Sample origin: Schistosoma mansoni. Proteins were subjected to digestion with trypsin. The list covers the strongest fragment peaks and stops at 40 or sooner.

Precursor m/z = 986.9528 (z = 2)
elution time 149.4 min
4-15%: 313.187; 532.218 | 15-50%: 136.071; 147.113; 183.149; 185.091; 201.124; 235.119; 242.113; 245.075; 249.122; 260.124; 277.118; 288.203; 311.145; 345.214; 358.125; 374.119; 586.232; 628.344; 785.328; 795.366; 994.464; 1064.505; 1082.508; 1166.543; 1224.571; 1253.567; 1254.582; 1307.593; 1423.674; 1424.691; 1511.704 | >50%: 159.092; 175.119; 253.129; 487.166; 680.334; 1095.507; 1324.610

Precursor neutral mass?
M = (m/z − 1.00728) × 2 = 1971.891 Da.

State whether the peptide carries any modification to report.
None.

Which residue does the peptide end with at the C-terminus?
R (arginine).

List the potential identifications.
* FEWSVASATAQDYLNDR [0.99]

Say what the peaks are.
175.119 (y1), 680.334 (y5), 795.366 (y6), 994.464 (y8), 1095.507 (y9), 1166.543 (y10), 1253.567 (y11), 1324.610 (y12), 1423.674 (y13), 277.118 (b2), 1307.593 (y12-NH3), 532.218 (b4-H2O), 249.122 (a2), 242.113 (internal SAT-H2O), 260.124 (internal SAT), 159.092 (imm. W)